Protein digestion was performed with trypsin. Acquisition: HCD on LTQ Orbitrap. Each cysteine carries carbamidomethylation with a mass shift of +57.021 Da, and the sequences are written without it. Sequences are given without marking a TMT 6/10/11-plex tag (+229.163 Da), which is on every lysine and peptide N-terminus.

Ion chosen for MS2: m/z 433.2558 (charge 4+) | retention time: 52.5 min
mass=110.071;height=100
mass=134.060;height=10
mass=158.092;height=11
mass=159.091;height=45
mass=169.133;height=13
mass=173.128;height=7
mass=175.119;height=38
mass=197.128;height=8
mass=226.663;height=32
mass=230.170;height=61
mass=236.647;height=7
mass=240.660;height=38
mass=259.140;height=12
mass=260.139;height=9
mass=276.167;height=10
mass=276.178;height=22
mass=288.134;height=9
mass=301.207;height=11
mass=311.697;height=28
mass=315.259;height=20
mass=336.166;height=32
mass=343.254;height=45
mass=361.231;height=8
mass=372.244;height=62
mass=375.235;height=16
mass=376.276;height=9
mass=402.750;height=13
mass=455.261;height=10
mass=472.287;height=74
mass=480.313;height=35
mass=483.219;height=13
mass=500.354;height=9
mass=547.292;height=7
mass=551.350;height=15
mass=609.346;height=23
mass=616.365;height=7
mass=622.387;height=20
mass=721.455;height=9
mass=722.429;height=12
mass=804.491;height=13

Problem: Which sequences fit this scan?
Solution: IHAAVTWIHPVTR 0.99

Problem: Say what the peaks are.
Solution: 110.071 -> imm. H; 158.092 -> y1-NH3; 159.091 -> imm. W; 169.133 -> int. PV-CO; 175.119 -> y1; 197.128 -> int. PV; 230.170 -> whole tag; 236.647 -> y4++; 240.660 -> b2++; 259.140 -> y2-NH3; 260.139 -> int. TW-CO; 276.167 -> y2; 276.178 -> b3++; 288.134 -> int. TW; 311.697 -> b4++; 315.259 -> a1; 343.254 -> b1; 361.231 -> b5++; 375.235 -> y3; 402.750 -> b6-H2O++; 455.261 -> y4-NH3; 472.287 -> y4; 480.313 -> b2; 551.350 -> b3; 609.346 -> y5; 622.387 -> b4; 721.455 -> b5; 722.429 -> y6; 804.491 -> b6-H2O